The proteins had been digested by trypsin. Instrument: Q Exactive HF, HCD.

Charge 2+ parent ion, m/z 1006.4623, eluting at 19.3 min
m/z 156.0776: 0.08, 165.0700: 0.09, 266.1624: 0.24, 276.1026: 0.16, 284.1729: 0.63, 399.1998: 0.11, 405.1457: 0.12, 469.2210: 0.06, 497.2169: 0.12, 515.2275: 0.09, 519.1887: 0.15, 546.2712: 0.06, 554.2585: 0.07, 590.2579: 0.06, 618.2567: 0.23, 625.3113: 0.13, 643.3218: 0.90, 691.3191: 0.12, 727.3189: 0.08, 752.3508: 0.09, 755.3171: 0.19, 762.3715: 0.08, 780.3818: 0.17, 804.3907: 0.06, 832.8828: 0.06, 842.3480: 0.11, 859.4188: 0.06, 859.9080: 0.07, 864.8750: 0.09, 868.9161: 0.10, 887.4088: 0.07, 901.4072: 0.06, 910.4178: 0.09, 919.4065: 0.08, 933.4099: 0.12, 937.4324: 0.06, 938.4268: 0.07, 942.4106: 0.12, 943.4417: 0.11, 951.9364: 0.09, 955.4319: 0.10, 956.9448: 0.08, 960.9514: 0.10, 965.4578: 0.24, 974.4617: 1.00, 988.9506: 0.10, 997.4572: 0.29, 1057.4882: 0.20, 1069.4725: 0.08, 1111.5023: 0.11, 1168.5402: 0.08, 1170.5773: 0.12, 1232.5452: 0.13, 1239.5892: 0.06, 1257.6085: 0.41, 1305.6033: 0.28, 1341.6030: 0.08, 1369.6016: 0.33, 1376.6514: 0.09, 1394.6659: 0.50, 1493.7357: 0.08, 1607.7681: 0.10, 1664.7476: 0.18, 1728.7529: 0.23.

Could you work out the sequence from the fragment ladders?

The neutral mass calculated from the precursor m/z 1006.4623 and charge 2+ is 2010.910 Da.

y series, reading in from the C-terminus, initial value water plus a proton (19.018):
y2 284.1729: +265.1551 = a gap (could be H + K, in either order)
y3 399.1998: +115.0269 = D
y4 546.2712: +147.0714 = F
y5 643.3218: +97.0506 = P
y6 780.3818: +137.0600 = H
y7 943.4417: +163.0599 = Y
y8 1057.4882: +114.0465 = N
y9 1170.5773: +113.0891 = L/I
y10 1257.6085: +87.0312 = S
y11 1394.6659: +137.0574 = H
y12 1493.7357: +99.0698 = V
y13 1607.7681: +114.0324 = N
Final y -> MH+: 404.15 = unidentified residues

b ions read from the N-terminal end; the starting point is a proton (1.007):
b2 276.1026: +275.0953 = a gap (could be M(+15.99) + Q, in either order)
b3 405.1457: +129.0431 = E
b4 519.1887: +114.0430 = N
b5 618.2567: +99.0680 = V
b6 755.3171: +137.0604 = H
b7 842.3480: +87.0309 = S
b8 955.4319: +113.0839 = L/I
b9 1069.4725: +114.0406 = N
b10 1232.5452: +163.0727 = Y
b11 1369.6016: +137.0564 = H
b ion 1728.7529: +359.1513 = unidentified residues
MH+ - H2O - last b ion: 265.15 = a gap (could be H + K, in either order)

That gives [275.0953 Da]ENVHSLNYHPFD[265.1551 Da]; these steps do not settle the rest. Each L may be isoleucine.

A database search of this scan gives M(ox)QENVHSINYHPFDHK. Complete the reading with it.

- M(ox)Q: calculated 275.094, observed 275.0953
- HK: calculated 265.154, observed 265.1551
Whole peptide: calculated 2010.901 Da, measured 2010.910.

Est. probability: 99%
Fragment matches: {"y2-H2O": 266.16, "b2": 276.10, "y2": 284.17, "y3": 399.20, "b3": 405.15, "int(HPFD)": 497.22, "b4": 519.19, "y4": 546.27, "b5-CH4SO": 554.26, "b5": 618.26, "y5-H2O": 625.31, "y5": 643.32, "b6-CH4SO": 691.32, "a6": 727.32, "b6": 755.32, "y6-H2O": 762.37, "y6": 780.38, "y13++": 804.39, "b7": 842.35, "y14-H2O++": 859.91, "b14++": 864.88, "y14++": 868.92, "b15++": 933.41, "b8-H2O": 937.43, "y7": 943.44, "b8": 955.43, "parent-CH4SO++": 974.46, "parent-H2O++": 997.46, "y8": 1057.49, "b9": 1069.47, "b10-CH4SO": 1168.54, "y9": 1170.58, "b10": 1232.55, "y10-H2O": 1239.59, "y10": 1257.61, "b11-CH4SO": 1305.60, "a11": 1341.60, "b11": 1369.60, "y11-H2O": 1376.65, "y11": 1394.67, "y12": 1493.74, "y13": 1607.77, "b14-CH4SO": 1664.75, "b14": 1728.75}